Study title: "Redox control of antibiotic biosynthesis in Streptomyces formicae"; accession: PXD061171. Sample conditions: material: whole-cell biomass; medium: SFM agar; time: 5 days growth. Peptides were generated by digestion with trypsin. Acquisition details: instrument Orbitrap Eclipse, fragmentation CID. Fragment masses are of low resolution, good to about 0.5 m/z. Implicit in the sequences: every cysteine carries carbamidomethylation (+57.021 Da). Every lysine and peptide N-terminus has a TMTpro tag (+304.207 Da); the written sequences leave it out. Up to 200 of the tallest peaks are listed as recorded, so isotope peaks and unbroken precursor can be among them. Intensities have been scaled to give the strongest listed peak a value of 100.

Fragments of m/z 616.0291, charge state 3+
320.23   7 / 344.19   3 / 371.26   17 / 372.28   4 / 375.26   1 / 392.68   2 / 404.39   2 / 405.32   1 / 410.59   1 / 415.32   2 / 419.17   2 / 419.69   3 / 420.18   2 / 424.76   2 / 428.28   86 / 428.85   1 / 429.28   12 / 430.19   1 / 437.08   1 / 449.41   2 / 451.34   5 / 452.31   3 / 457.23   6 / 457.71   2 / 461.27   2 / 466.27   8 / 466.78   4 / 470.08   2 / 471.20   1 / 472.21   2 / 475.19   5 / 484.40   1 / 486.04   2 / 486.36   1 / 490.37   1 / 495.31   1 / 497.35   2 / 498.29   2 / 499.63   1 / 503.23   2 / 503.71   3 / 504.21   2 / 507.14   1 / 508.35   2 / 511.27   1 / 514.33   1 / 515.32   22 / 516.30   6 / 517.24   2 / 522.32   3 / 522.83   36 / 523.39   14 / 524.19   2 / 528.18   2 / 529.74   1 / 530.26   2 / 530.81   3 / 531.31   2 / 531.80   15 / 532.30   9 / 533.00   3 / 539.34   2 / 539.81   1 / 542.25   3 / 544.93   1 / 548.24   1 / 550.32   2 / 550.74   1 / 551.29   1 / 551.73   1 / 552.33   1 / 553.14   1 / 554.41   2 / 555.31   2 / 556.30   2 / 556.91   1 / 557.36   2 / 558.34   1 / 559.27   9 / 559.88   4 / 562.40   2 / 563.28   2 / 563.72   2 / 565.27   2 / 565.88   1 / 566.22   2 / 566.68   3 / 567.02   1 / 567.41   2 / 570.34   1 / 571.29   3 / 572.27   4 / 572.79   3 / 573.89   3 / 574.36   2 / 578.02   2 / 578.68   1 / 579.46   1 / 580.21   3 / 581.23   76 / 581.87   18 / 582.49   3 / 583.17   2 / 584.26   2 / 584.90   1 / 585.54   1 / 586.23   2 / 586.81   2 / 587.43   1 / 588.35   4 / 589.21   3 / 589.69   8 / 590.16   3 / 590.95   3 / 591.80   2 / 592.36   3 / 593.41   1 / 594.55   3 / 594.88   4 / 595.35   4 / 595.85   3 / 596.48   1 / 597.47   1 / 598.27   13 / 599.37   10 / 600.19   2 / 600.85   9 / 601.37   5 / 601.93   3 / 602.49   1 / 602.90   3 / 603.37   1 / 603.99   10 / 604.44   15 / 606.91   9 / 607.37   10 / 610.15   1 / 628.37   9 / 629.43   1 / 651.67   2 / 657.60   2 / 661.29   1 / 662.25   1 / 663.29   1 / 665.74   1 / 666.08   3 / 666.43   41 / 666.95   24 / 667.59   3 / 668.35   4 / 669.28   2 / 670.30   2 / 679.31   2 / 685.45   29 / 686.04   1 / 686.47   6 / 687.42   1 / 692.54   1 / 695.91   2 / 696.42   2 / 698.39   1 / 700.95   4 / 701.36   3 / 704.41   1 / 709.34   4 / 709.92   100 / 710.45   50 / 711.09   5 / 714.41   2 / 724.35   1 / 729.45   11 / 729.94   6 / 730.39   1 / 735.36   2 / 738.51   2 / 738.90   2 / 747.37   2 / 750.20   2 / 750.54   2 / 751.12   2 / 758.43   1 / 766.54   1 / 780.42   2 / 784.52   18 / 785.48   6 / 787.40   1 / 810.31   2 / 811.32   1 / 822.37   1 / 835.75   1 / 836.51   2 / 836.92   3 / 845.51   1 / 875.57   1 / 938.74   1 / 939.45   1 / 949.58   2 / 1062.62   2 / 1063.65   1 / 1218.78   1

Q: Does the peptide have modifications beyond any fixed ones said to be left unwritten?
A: No, nothing to report.

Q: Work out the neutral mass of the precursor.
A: In daltons, 1845.065, from (m/z − 1.00728) × 3.

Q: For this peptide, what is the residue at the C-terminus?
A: Arginine [R].

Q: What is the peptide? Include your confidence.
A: GVTGQTTLVGLSGPVR (99%)

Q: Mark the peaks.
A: 371.26 [y3], 372.28 [y3 iso1], 428.28 [y4], 461.27 [b2], 515.32 [y5], 516.30 [y5 iso1], 522.83 [b8-H2O 2+], 531.80 [b8 2+], 550.32 [y11 2+], 562.40 [b3], 581.23 [b9 2+], 600.85 [b10-H2O 2+], 628.37 [y6], 629.43 [y6 iso1], 666.43 [b11 2+], 685.45 [y7], 709.92 [b12 2+], 729.45 [b5-H2O or b13-H2O 2+], 747.37 [b5], 784.52 [y8], 785.48 [y8 iso1], 1062.62 [b8], 1063.65 [b8 iso1]

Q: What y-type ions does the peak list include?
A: y3, y4, y5, y6, y7, y8 and y11.

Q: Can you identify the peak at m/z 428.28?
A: The signal at m/z 428.28 corresponds to y4, namely the last 4 residues (GPVR), charge 1+.